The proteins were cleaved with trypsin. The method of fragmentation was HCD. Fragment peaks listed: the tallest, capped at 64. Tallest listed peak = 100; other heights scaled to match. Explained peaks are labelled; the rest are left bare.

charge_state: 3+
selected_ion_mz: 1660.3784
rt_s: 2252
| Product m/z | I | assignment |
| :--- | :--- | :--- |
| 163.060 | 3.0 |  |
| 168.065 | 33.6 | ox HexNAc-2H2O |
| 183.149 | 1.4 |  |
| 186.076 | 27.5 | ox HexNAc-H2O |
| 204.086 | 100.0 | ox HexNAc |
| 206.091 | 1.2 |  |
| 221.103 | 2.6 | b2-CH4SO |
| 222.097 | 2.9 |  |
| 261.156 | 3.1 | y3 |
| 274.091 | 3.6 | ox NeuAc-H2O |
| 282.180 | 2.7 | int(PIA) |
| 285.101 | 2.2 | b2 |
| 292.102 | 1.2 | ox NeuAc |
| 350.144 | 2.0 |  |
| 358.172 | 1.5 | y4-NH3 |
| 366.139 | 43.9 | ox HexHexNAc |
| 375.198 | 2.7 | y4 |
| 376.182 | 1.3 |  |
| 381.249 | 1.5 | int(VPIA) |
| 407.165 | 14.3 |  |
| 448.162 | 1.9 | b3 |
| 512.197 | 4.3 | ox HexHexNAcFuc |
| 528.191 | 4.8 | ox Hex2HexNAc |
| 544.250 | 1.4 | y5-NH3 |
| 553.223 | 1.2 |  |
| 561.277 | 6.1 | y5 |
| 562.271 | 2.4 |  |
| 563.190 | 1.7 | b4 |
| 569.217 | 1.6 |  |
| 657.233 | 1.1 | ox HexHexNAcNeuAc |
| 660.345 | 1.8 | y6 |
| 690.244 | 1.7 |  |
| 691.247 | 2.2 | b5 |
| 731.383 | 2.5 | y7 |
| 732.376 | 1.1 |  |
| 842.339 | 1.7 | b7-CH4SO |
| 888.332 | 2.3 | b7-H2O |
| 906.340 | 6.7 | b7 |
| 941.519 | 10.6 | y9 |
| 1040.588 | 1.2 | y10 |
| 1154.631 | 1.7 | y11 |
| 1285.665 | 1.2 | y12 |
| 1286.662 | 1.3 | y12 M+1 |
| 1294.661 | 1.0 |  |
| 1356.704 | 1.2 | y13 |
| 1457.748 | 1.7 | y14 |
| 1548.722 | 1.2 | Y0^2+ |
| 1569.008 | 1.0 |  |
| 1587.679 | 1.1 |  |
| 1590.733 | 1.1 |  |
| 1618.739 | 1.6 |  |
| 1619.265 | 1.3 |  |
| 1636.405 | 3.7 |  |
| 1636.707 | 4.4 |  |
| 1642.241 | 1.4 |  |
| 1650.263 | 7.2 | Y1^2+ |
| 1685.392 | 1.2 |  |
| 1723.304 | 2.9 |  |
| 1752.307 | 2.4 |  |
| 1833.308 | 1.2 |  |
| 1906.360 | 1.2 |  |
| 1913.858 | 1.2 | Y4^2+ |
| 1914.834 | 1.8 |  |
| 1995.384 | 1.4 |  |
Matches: {"M[Oxidation]HYDQSQPPYYNVTAMNVPIAVWNGGK plus an N-glycan near 1882 Da; its composition is open, taking the precursor as the M+1 isotope peak": "90%"}